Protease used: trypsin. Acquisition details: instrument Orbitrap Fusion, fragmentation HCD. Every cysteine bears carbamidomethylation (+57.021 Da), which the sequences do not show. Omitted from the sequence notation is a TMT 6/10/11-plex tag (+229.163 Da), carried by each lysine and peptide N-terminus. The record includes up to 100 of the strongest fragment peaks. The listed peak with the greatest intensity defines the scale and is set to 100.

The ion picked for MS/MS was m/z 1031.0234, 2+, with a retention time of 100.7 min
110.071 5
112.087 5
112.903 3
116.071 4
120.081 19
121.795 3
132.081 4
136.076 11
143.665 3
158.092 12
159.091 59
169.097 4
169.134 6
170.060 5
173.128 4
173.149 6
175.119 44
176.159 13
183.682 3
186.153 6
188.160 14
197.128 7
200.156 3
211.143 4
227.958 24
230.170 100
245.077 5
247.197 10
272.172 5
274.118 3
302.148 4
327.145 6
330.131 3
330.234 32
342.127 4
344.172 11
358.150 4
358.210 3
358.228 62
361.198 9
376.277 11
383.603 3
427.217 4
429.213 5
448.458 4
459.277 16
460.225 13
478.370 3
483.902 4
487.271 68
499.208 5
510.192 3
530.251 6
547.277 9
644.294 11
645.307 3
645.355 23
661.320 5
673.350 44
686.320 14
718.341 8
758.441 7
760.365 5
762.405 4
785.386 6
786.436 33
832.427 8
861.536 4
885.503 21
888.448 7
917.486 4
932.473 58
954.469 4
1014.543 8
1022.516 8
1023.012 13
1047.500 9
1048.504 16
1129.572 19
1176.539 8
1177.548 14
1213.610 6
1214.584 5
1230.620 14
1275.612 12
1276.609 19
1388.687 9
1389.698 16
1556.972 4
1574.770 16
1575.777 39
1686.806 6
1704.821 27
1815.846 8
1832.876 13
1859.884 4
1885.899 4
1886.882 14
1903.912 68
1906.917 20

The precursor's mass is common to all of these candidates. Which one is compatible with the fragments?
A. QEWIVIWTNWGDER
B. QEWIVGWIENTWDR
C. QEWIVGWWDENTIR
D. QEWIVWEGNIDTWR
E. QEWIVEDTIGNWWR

Answer: E
Matches among the b and y ions: 10 for A, 10 for B, 10 for C, 11 for D and 19 for E.

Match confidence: almost certain, 99%
Annotated peaks: intact tag (230.170); b2 (487.271); b1 (358.228); immonium W (159.091); y7 (932.473); y1 (175.119); b3 (673.350); b4 (786.436); a1 (330.234); a3 (645.355); b5 (885.503); b7 (1129.572); y12 (1574.770); a2 (459.277); b8 (1230.620); p-NH3++ M+1 (1023.012); y10 (1275.612); y1-NH3 (158.092); y2-NH3 (344.172); y4-NH3 (644.294); y3 (547.277); y8 (1047.500); y2 (361.198); y11 (1388.687); y5 (718.341); p-NH3++ (1022.516); b6 (1014.543); y9 (1176.539); a4 (758.441); y3-NH3 (530.251); y4 (661.320); internal EWI (429.213); immonium R-NH3 (112.087); internal ED (245.077); internal GNW (358.150)